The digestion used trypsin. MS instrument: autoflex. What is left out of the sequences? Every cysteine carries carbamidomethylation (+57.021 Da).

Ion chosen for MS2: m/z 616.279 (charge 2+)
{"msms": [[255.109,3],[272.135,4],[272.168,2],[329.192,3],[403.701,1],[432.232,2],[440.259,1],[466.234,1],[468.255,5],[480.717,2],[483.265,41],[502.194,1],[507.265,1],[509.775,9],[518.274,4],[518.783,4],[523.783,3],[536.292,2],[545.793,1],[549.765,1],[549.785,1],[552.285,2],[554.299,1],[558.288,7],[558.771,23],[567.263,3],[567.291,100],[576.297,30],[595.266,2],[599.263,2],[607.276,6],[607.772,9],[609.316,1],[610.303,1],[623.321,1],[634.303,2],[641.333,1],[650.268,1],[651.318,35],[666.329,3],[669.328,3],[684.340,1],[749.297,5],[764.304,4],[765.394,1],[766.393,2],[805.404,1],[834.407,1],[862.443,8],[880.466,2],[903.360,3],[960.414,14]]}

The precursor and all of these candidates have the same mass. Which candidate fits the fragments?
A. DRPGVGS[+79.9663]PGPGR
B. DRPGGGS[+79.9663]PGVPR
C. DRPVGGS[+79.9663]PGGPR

C: DRPVGGS[+79.9663]PGGPR. Matching b and y ions: 9 for A, 5 for B and 12 for C.

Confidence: 0.99
Annotated peaks:
272.168: y2
329.192: y3
483.265: y5
650.268: y6
764.304: y8
960.414: y10
480.717: y10^2
558.771: y11^2
272.135: b2
468.255: b4
749.297: b7
903.360: b9
466.234: y5-NH3
552.285: y6-H3PO4
609.316: y7-H3PO4
666.329: y8-H3PO4
765.394: y9-H3PO4
862.443: y10-H3PO4
509.775: y11-H3PO4^2
549.765: y11-H2O^2
255.109: b2-NH3
507.265: b5-H2O
651.318: b7-H3PO4
805.404: b9-H3PO4
440.259: a4
567.291: precursor-H3PO4^2
607.276: precursor-H2O^2
607.772: precursor-NH3^2